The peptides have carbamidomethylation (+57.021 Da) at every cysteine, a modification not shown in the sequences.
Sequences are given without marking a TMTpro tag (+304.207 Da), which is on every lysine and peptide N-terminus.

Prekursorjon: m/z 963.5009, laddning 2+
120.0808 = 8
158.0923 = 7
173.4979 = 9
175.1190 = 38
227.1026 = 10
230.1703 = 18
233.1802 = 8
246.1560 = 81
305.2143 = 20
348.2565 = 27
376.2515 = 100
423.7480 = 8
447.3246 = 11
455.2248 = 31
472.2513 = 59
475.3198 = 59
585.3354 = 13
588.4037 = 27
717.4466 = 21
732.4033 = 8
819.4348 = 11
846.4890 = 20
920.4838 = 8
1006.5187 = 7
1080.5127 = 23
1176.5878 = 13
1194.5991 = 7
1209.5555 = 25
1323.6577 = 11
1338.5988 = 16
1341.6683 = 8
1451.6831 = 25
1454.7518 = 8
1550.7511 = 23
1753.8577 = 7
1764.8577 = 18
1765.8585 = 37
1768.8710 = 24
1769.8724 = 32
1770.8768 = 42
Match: AVLEECTSFIPEAR
Probability: 0.99
Modifications: only the fixed ones; Mass error: -0.9 ppm; Backbone bonds with an ion: 12 of 13; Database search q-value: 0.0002; Protein: UMP-CMP kinase 2, mitochondrial (Cmpk2, D3ZC63); Position in protein: 221-234; Neutral mass: 1924.987 Da; Stretches of unproven order: P11-E12
What each peak is: y1 at 175.1190, y2 at 246.1560, y4 at 472.2513, y5 at 585.3354, y6 at 732.4033, y7 at 819.4348, y8 at 920.4838, y9 at 1080.5127, y10 at 1209.5555, y11 at 1338.5988, y12 at 1451.6831, y13 at 1550.7511, b1 at 376.2515, b2 at 475.3198, b3 at 588.4037, b4 at 717.4466, b5 at 846.4890, b6 at 1006.5187, b8 at 1194.5991, b9 at 1341.6683, b10 at 1454.7518, y1-17 at 158.0923, y4-17 at 455.2248, b8-18 at 1176.5878, b9-18 at 1323.6577, a1 at 348.2565, a2 at 447.3246, int PE at 227.1026, imm(F) at 120.0808, intact tag at 305.2143

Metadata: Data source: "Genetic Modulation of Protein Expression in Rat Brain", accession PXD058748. The origin of the sample is Rattus norvegicus. Experimental condition: material: whole brain. Digest: trypsin. Acquisition: HCD on Orbitrap Fusion.